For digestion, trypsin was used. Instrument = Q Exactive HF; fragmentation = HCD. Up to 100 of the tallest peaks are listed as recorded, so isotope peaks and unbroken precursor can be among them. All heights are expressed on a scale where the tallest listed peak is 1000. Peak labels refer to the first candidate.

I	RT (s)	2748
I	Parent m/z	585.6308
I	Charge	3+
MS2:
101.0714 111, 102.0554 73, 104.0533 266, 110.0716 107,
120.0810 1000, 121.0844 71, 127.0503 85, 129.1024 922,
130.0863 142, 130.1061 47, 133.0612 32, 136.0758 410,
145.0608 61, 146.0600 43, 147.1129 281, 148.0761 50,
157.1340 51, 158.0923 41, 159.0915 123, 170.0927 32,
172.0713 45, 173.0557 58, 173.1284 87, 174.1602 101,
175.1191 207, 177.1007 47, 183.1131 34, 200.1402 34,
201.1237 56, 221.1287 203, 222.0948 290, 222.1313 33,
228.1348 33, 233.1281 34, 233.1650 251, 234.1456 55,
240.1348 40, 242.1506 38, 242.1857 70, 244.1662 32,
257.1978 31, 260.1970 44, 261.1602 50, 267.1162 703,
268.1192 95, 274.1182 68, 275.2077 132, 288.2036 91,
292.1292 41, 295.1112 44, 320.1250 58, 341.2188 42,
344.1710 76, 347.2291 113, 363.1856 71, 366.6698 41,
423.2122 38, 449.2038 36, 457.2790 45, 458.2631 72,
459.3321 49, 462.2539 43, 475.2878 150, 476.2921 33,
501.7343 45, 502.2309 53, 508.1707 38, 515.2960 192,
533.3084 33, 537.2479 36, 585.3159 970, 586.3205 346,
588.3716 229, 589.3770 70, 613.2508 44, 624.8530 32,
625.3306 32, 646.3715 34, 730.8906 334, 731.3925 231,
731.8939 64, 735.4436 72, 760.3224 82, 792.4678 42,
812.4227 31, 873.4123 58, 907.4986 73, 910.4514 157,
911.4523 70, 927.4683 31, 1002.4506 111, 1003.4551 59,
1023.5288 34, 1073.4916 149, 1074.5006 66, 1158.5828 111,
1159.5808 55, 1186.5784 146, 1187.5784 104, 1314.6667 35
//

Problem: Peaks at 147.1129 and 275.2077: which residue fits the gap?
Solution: Delta = 128.0948; match: lysine (K) (residue mass 128.0950).

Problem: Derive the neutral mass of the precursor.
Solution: Take the m/z, subtract 1.00728, multiply what remains by 3, and you get 1753.871 Da.

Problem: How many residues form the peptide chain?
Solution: 14 residues long.

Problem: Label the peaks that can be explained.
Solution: y1 +K = 147.1129, y2 +K = 275.2077, y4 +AL = 459.3321, y5 +E = 588.3716, y10^2+ = 624.8530, y12^2+ +PD = 730.8906, y13^2+ +Y = 812.4227, b2 +MY = 295.1112, y1-H2O = 129.1024, y1-NH3 = 130.0863, y2-H2O = 257.1978, a2 = 267.1162, int(PDRDEF) = 760.3224, immonium E = 102.0554, immonium M = 104.0533, immonium F = 120.0810, immonium Y = 136.0758, immonium F iso1 = 121.0844, y1-H2O iso1 = 130.1061, a2 iso1 = 268.1192, y5 iso1 = 589.3770, y12^2+ iso1 = 731.3925, y12^2+ iso2 = 731.8939

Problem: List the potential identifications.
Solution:
1) MYPDRDEFLEALKK	99%

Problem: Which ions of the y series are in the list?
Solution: y1, y2, y4, y5, y10, y12 and y13.

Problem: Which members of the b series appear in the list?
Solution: b2.

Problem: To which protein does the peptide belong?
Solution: Eukaryotic translation initiation factor 3 subunit A (eIF3a, Q9VN25), residues 756 to 769.

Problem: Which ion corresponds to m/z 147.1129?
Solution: The signal at m/z 147.1129 corresponds to y1, namely the last residue (K), charge 1+.